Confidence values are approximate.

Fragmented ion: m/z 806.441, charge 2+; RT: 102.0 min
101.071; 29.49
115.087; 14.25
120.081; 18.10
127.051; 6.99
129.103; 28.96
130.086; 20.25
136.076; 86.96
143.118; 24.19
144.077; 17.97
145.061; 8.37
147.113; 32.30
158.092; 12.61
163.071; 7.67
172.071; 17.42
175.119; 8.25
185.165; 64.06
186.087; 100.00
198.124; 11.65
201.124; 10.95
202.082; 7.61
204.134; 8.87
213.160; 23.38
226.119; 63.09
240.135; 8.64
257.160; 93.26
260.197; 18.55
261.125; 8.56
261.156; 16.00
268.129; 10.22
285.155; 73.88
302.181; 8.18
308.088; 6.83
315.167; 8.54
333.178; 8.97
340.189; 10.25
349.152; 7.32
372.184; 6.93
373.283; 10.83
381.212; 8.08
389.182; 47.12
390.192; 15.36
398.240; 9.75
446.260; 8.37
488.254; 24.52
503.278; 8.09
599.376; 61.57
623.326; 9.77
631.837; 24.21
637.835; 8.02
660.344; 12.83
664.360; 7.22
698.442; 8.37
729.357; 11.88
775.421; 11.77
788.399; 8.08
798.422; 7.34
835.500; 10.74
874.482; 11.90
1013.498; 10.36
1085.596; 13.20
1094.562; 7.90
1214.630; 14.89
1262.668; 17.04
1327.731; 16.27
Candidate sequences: {"(cam)-NLLESYHVPELIK": "likely, 70%"}
Measured neutral mass: 1610.867 Da
Assigned peaks:
101.071; 29.49 "unassigned"
115.087; 14.25 "unassigned"
120.081; 18.10 "unassigned"
127.051; 6.99 "unassigned"
129.103; 28.96 "y1-H2O"
130.086; 20.25 "y1-NH3"
136.076; 86.96 "immonium Y"
143.118; 24.19 "unassigned"
144.077; 17.97 "a1"
145.061; 8.37 "unassigned"
147.113; 32.30 "y1"
158.092; 12.61 "unassigned"
163.071; 7.67 "unassigned"
172.071; 17.42 "b1"
175.119; 8.25 "unassigned"
185.165; 64.06 "unassigned"
186.087; 100.00 "unassigned"
198.124; 11.65 "unassigned"
201.124; 10.95 "unassigned"
202.082; 7.61 "unassigned"
204.134; 8.87 "unassigned"
213.160; 23.38 "unassigned"
226.119; 63.09 "unassigned"
240.135; 8.64 "unassigned"
257.160; 93.26 "a2"
260.197; 18.55 "y2"
261.125; 8.56 "unassigned"
261.156; 16.00 "unassigned"
268.129; 10.22 "b2-NH3"
285.155; 73.88 "b2"
302.181; 8.18 "unassigned"
308.088; 6.83 "unassigned"
315.167; 8.54 "unassigned"
333.178; 8.97 "unassigned"
340.189; 10.25 "int. PEL"
349.152; 7.32 "unassigned"
372.184; 6.93 "unassigned"
373.283; 10.83 "y3"
381.212; 8.08 "b3-NH3"
389.182; 47.12 "unassigned"
390.192; 15.36 "unassigned"
398.240; 9.75 "b3"
446.260; 8.37 "unassigned"
488.254; 24.52 "unassigned"
503.278; 8.09 "unassigned"
599.376; 61.57 "y5"
623.326; 9.77 "unassigned"
631.837; 24.21 "unassigned"
637.835; 8.02 "unassigned"
660.344; 12.83 "unassigned"
664.360; 7.22 "y11^2+"
698.442; 8.37 "y6"
729.357; 11.88 "unassigned"
775.421; 11.77 "unassigned"
788.399; 8.08 "unassigned"
798.422; 7.34 "unassigned"
835.500; 10.74 "y7"
874.482; 11.90 "unassigned"
1013.498; 10.36 "b8"
1085.596; 13.20 "y9"
1094.562; 7.90 "unassigned"
1214.630; 14.89 "y10"
1262.668; 17.04 "unassigned"
1327.731; 16.27 "y11"

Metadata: Source organism: Homo sapiens. The study maps RNA-binding proteins (the RBPome) of primary T helper cells by UV crosslinking followed by oligo-dT RNA interactome capture and orthogonal organic phase separation. This human RNA interactome capture subset compares UV-crosslinked with non-crosslinked CD4+ T cell blasts cultured under TH0 conditions from separate donors, plus one induced regulatory T cell sample. Digest: trypsin. MS/MS on Q Exactive HF, fragmentation by HCD.